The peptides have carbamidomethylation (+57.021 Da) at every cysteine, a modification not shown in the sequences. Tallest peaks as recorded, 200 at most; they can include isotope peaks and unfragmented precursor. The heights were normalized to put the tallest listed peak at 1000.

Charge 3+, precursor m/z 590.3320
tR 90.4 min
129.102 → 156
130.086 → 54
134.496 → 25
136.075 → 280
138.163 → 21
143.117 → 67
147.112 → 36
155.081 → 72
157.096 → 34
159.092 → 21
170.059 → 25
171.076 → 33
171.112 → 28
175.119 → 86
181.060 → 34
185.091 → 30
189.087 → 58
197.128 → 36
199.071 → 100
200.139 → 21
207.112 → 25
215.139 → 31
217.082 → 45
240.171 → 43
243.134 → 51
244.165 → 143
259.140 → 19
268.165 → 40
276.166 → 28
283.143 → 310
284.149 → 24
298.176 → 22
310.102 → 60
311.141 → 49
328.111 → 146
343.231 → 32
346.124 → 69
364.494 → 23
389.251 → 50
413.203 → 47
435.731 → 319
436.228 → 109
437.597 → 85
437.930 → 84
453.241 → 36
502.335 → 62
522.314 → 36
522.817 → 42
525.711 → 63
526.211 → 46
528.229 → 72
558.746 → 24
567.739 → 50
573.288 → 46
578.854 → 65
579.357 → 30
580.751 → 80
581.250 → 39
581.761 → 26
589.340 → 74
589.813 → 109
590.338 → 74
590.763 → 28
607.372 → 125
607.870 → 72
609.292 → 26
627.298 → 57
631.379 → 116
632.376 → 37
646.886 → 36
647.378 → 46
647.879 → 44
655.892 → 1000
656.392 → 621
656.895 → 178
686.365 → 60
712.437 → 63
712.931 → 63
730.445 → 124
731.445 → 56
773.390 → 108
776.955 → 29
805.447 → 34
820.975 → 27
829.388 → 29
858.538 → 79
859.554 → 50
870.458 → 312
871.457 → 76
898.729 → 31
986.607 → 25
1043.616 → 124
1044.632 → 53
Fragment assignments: 655.892 is y12(2+), 656.392 is y12(2+) 13C, 656.895 is y12(2+) 13C2, 328.111 is b3-H2O, 607.372 is y11(2+), 730.445 is y6, 1043.616 is y9, 631.379 is y5, 199.071 is b2-H2O, 175.119 is y1, 858.538 is y7, 607.870 is y11(2+) 13C, 155.081 is int PG, 346.124 is b3, 143.117 is int GI-CO, 578.854 is y10(2+), 712.437 is y13(2+), 502.335 is y4, 189.087 is a2, 731.445 is y6 13C, 243.134 is int EL, 389.251 is y3, 647.378 is y12-NH3(2+), 217.082 is b2, 647.879 is y12-NH3(2+) 13C, 522.817 is y9(2+) 13C, 268.165 is int LPG, 632.376 is y5 13C, 197.128 is int LT-H2O, 522.314 is y9(2+), 646.886 is y12-H2O(2+), 215.139 is int LT, 579.357 is y10(2+) 13C, 776.955 is y14(2+), 276.166 is y2, 171.112 is int GI, 986.607 is y8, 259.140 is y2-NH3
Best candidate: ESELPGIGQKVEILTR
Chance of being right: 99%
Lower-ranked matches: n/a
Elemental formula: C77H133N21O26 | Mass error: +0.6 ppm | Intensity explained: 51% | Protein match: YrvC (BATR1942_11550, A0ABM5LZA9) | Species: Bacillus atrophaeus | Order taken from the database: E1-S2

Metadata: The biological material was derived from Bacillus atrophaeus ATCC 9372. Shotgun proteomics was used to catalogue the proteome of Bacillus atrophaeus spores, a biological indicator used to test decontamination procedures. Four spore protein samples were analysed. Conditions of this sample: strain: ATCC 9372; material: spores; extract: SDS-PAGE single band, trypsin digest. Proteins were proteolysed with trypsin. Mass spectrometer used: Q Exactive HF.